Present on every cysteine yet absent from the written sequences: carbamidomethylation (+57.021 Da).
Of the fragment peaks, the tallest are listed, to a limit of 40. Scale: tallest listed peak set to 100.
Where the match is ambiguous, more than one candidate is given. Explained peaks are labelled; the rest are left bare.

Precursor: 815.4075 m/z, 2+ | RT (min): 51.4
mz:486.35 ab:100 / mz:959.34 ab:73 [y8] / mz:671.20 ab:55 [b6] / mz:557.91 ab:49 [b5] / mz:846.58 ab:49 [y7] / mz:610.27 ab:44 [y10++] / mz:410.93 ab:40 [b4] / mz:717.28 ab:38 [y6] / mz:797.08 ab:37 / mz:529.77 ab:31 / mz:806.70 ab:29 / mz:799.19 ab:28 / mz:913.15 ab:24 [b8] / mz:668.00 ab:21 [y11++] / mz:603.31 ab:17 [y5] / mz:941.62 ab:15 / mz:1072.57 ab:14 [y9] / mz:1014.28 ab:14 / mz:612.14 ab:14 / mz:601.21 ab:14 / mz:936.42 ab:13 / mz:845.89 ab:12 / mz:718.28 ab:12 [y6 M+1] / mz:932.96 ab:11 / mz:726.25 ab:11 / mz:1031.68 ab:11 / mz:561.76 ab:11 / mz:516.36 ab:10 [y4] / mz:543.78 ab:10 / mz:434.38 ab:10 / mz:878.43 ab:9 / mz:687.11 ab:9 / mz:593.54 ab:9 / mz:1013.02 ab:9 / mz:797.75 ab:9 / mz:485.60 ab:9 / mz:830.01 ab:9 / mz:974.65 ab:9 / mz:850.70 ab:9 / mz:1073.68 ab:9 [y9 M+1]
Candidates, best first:
1) [Gln->pyro-Glu]-QAIDFLLENSGFHR 99%
PTMs: cyclisation to pyroglutamate on the N-terminus
Molecular formula: C74H108N20O22
Calculated mass: 1628.7947 Da
Explained intensity: 50%
Cleavages seen: 8 of 13
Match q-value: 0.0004
Source protein: Radical SAM core domain-containing protein (C8U37_1309, A0A2T5I8U1)
Position in protein: 146-159
Taxon: Trichococcus patagoniensis
Order not fixed by the main ion series: Q1-I3, G11-R14

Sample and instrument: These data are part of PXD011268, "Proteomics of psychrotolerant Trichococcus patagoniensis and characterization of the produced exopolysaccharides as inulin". The biological source of the sample is Trichococcus patagoniensis. The proteins were cleaved with trypsin. The instrument in this experiment was LTQ Orbitrap; ions were fragmented by CID. Low-resolution MS/MS; allow 0.5 m/z on fragment masses.